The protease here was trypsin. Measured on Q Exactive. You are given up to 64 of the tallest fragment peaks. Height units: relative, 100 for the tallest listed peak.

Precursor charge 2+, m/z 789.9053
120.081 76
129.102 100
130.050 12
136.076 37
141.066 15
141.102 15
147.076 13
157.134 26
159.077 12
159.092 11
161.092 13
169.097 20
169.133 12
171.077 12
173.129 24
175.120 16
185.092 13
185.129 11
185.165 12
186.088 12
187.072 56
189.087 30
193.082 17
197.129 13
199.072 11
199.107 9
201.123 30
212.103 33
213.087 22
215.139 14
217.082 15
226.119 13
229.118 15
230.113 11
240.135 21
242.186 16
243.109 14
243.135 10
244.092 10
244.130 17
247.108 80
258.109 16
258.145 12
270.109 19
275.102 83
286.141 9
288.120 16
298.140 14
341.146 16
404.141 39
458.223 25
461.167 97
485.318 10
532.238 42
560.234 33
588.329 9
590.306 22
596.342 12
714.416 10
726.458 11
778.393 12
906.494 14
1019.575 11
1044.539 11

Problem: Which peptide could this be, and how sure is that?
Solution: (-17.03)-QYEGVLKKDLQTSS
Match confidence: confident, 99%
Other contenders: nothing close

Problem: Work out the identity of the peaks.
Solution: y2 +SS = 193.08, y7 = 778.39, y8 +K = 906.49, y9 +L = 1019.58, y11^2 +GV = 588.33, b2 +(-17.03)-QY = 275.10, b3 +E = 404.14, b4 +G = 461.17, b5 +V = 560.23, b9 = 1044.54, a2 = 247.11, a5 = 532.24, int(EGV) = 286.14, int(DLQT) = 458.22, imm. Y = 136.08

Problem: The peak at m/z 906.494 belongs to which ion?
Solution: Peak at m/z 906.494, assigned y8: the last 8 residues (KKDLQTSS), charge 1+.

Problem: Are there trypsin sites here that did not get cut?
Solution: n = 2; after K7 and K8.